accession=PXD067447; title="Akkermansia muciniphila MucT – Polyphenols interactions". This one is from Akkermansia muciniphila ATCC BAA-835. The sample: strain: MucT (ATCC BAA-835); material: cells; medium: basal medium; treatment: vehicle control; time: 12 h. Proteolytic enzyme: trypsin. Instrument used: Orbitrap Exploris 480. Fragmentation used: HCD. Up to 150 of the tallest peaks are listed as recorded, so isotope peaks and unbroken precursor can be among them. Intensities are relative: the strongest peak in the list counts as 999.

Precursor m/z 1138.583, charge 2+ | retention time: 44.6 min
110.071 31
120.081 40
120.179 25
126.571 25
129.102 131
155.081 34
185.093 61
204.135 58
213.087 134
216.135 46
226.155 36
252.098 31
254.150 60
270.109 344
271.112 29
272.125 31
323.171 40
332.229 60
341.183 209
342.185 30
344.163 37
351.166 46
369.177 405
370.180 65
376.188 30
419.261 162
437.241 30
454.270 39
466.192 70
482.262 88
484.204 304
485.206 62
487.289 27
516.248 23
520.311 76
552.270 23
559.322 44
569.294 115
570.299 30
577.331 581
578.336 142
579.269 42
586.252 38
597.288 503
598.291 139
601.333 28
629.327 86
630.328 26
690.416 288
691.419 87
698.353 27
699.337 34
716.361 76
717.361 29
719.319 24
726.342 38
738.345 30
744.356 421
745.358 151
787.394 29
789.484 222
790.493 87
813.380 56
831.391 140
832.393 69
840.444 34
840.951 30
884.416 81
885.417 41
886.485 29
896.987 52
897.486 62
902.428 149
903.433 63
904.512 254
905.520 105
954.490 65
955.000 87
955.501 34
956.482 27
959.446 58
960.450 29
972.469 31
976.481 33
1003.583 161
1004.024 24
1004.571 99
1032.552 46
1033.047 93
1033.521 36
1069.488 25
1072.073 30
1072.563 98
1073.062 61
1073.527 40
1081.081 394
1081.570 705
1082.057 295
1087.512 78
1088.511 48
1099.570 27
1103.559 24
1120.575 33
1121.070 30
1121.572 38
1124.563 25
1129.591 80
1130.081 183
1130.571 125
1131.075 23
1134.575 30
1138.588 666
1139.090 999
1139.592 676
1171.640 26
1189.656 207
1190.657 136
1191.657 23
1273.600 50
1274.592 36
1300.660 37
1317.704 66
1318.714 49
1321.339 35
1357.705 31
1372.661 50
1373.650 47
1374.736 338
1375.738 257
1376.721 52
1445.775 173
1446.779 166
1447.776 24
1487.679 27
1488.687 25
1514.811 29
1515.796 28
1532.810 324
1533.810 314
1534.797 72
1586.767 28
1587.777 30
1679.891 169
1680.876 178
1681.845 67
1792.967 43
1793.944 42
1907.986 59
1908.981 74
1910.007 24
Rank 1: DPGVDLFSAGQWVDVIGTSKGK, high
PTMs: none; Elemental formula: C102H158N26O33; Bonds covered: 20 of 21; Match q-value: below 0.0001; Organism: Akkermansia muciniphila
Peak annotations: 204.135 y2, 332.229 y3, 419.261 y4, 520.311 y5, 577.331 y6, 690.416 y7, 789.484 y8, 904.512 y9, 1003.583 y10, 1189.656 y11, 1317.704 y12, 1374.736 y13, 1445.775 y14, 1532.810 y15, 1679.891 y16, 840.444 y16^2+, 1792.967 y17, 896.987 y17^2+, 1907.986 y18, 954.490 y18^2+, 1004.024 y19^2+, 1032.552 y20^2+, 1081.081 y21^2+, 213.087 b2, 270.109 b3, 369.177 b4, 484.204 b5, 597.288 b6, 744.356 b7, 831.391 b8, 902.428 b9, 959.446 b10, 1087.512 b11, 1273.600 b12, 1372.661 b13, 1487.679 b14, 1586.767 b15, 129.102 y1-H2O, 559.322 y6-H2O, 1171.640 y11-H2O, 1357.705 y13-NH3, 1514.811 y15-H2O, 1072.073 y21-H2O^2+, 1072.563 y21-NH3^2+, 252.098 b3-H2O, 351.166 b4-H2O, 466.192 b5-H2O, 726.342 b7-H2O, 813.380 b8-H2O, 884.416 b9-H2O, 1069.488 b11-H2O, 1681.845 b16-H2O, 185.093 a2, 341.183 a4, 569.294 a6, 716.361 a7, 1129.591 precursor-H2O^2+, 1130.081 precursor-NH3^2+, 1138.588 precursor^2+, 155.081 internal-PG, 216.135 internal-SK, 254.150 internal-PGV, 272.125 internal-GVD, 376.188 internal-DLF, 482.262 internal-PGVDL, 629.327 internal-PGVDLF, 120.081 imm(F), 271.112 b3 isotope, 342.185 a4 isotope, 370.180 b4 isotope, 485.206 b5 isotope, 570.299 a6 isotope, 578.336 y6 isotope, 598.291 b6 isotope, 630.328 internal-PGVDLF isotope, 691.419 y7 isotope, 717.361 a7 isotope, 745.358 b7 isotope, 790.493 y8 isotope, 832.393 b8 isotope, 840.951 y16^2+ isotope, 885.417 b9-H2O isotope, 897.486 y17^2+ isotope, 903.433 b9 isotope, 905.520 y9 isotope, 955.000 y18^2+ isotope, 955.501 y18^2+ 2nd isotope, 960.450 b10 isotope, 1033.047 y20^2+ isotope, 1073.062 y21-NH3^2+ isotope, 1088.511 b11 isotope, 1139.090 precursor^2+ isotope, 1139.592 precursor^2+ 2nd isotope, 1190.657 y11 isotope, 1191.657 y11 2nd isotope, 1318.714 y12 isotope, 1375.738 y13 isotope, 1446.779 y14 isotope, 1447.776 y14 2nd isotope, 1488.687 b14 isotope, 1533.810 y15 isotope, 1587.777 b15 isotope, 1908.981 y18 isotope